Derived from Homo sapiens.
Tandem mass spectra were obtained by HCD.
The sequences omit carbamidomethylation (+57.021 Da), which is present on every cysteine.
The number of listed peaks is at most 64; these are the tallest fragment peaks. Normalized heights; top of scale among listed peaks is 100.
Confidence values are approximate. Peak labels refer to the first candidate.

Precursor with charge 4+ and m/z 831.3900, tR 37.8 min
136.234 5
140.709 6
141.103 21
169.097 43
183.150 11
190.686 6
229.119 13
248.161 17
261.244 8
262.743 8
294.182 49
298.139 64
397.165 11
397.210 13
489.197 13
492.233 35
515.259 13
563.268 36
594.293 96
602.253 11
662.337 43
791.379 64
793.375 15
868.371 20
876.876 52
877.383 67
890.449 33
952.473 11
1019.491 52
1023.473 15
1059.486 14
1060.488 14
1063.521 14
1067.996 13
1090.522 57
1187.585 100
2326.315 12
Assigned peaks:
248.161	y2 +TK
492.233	y4 +DE
563.268	y5 +A
662.337	y6 +V
791.379	y7 +E
890.449	y8 +V
1019.491	y9 +E
1090.522	y10 +A
1187.585	y11 +P
594.293	y11^2
489.197	b5
876.876	b18^2
1067.996	b22^2
868.371	b18-NH3^2
1023.473	b21-H2O^2
1059.486	b22-NH3^2
141.103	AP-CO internal
169.097	AP internal
229.119	EV internal
298.139	PAE internal
397.210	PAEV internal
877.383	b18^2+i
Interpretation: STNGELNADDPTAGHSNAPITAPAEVEVADETK selected as M+1 0.90
Modified residues: none; Matched intensity: 82%; Protein: Casein kinase I isoform gamma-2 (CSNK1G2, P78368); Location: 366-398; Species: Homo sapiens; Measured neutral mass: 3321.531 Da (M+1 peak); Residues whose order the peaks leave open: S1-E5, L6-A18, P19-A22, D30-E31, T32-K33